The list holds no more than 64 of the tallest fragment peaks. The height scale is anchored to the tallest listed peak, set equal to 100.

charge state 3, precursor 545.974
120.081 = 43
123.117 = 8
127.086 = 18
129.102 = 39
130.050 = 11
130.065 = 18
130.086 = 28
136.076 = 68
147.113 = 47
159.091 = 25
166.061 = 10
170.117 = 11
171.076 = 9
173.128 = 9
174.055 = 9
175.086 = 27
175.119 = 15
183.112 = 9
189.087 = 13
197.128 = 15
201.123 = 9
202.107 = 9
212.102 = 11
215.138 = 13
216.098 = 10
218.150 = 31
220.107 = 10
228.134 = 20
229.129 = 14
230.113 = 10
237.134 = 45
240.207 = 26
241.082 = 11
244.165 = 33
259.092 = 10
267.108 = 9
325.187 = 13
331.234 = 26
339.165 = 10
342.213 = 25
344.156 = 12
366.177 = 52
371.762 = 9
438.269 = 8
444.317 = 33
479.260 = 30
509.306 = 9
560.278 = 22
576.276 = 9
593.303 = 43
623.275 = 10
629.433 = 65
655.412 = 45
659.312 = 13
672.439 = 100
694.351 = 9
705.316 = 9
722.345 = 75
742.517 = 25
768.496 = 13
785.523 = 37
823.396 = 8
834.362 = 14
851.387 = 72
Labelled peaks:
ion	m/z
y1 +K	147.113
y2 +A	218.150
y3 +L	331.234
y4 +L	444.317
y6 +GK(+43.01)	672.439
y7 +I	785.523
b2 +VH	237.134
b3 +E	366.177
b4 +L	479.260
b5 +N	593.303
b6 +E	722.345
b7 +E	851.387
y1-H2O	129.102
y1-NH3	130.086
y2-NH3	201.123
y6-NH3	655.412
y7-NH3	768.496
b5-NH3	576.276
b6-NH3	705.316
b7-NH3	834.362
a6	694.351
a7	823.396
internal LN	228.134
internal GK(+43.01)	229.129
internal EE-H2O	241.082
internal EE	259.092
internal HE	267.108
internal IGK(+43.01)	342.213
First choice: VHELNEEIGK(+43.01)LLAK (fairly confident)
Mods: carbamylation on K10 | Matched intensity: 58% | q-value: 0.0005 | Measured neutral mass: 1634.900 Da | Order not shown by the fragments: V1-H2, G9-K10

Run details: Source species: Homo sapiens. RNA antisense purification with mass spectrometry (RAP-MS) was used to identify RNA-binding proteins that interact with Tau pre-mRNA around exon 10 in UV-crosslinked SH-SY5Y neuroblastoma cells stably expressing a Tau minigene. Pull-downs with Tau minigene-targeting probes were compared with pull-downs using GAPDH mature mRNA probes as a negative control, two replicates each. The sample: strain: SH-SY5Y; material: cells; genotype: stably expressing Tau minigene; treatment: GAPDH mRNA probe pull-down (control); extract: RNA antisense purification after UV crosslinking. For digestion, trypsin was used. Setup: Q Exactive HF, HCD.